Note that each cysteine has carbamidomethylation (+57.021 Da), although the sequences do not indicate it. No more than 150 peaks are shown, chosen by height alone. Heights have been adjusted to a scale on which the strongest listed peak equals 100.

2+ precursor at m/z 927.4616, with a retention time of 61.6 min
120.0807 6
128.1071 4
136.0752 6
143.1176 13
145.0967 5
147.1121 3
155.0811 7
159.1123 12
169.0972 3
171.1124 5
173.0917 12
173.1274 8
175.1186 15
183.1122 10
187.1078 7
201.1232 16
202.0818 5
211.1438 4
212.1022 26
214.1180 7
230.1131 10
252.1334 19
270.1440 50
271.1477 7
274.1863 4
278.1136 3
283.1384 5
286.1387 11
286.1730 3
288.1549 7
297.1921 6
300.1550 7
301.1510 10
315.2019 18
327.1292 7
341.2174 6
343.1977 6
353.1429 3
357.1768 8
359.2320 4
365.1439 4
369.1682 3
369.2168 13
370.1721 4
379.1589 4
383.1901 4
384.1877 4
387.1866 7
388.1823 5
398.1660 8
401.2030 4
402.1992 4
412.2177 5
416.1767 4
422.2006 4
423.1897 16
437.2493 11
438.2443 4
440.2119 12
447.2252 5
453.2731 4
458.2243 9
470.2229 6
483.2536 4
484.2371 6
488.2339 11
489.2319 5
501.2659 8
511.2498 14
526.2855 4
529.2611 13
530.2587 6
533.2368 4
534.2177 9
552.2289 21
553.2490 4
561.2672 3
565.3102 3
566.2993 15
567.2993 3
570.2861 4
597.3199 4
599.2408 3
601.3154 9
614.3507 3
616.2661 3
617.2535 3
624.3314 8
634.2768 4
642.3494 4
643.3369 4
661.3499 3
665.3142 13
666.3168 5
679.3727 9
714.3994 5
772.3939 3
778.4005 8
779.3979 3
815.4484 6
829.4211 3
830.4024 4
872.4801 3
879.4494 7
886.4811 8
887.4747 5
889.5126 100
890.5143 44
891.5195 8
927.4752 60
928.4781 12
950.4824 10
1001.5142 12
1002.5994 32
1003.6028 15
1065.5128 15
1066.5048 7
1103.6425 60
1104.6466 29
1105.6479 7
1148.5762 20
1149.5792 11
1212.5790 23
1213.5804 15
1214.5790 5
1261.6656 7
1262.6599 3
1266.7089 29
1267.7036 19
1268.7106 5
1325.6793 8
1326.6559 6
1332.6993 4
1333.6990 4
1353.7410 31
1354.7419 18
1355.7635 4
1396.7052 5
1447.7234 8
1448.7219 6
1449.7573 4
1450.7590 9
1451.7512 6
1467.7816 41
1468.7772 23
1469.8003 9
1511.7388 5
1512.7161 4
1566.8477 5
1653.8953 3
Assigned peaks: 147.1121 = y1 +K, 423.1897 = y3 +M(+15.99)E, 552.2289 = y4 +E, 665.3142 = y5 +I, 778.4005 = y6 +L, 879.4494 = y7 +T, 950.4824 = y8 +A, 1065.5128 = y9 +D, 1212.5790 = y10 +F, 1396.7052 = y12 +AL, 1511.7388 = y13 +D, 173.0917 = b2 +AT, 230.1131 = b3 +G, 343.1977 = b4 +I, 458.2243 = b5 +D, 529.2611 = b6 +A, 642.3494 = b7 +L, 488.2339 = y4-CH4SO, 534.2177 = y4-H2O, 601.3154 = y5-CH4SO, 714.3994 = y6-CH4SO, 815.4484 = y7-CH4SO, 886.4811 = y8-CH4SO, 1001.5142 = y9-CH4SO, 1148.5762 = y10-CH4SO, 1261.6656 = y11-CH4SO, 1332.6993 = y12-CH4SO, 1447.7234 = y13-CH4SO, 155.0811 = b2-H2O, 212.1022 = b3-H2O, 440.2119 = b5-H2O, 511.2498 = b6-H2O, 624.3314 = b7-H2O, 145.0967 = a2, 315.2019 = a4, 501.2659 = a6, 614.3507 = a7, 286.1387 = GID internal, 300.1550 = IDA internal, 357.1768 = GIDA internal, 387.1866 = TGID internal, 401.2030 = DATL internal, 447.2252 = DALF internal, 120.0807 = imm(F), 666.3168 = y5 iso1, 779.3979 = y6 iso1, 1149.5792 = y10-CH4SO iso1, 1213.5804 = y10 iso1, 1214.5790 = y10 iso2, 1262.6599 = y11-CH4SO iso1, 1333.6990 = y12-CH4SO iso1, 1448.7219 = y13-CH4SO iso1
Peptide: ATGIDALFDATLIEM(+15.99)EK 0.99
Molecular formula: C81H132N18O29S
Monoisotopic mass: 1852.9128 Da
Precursor error: -2.3 ppm
Explained intensity: 31%
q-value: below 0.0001
Residues whose order the peaks leave open: A1-T2, M15-E16

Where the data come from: The digest was prepared with trypsin. Instrument used: Q Exactive. Fragmentation used: HCD.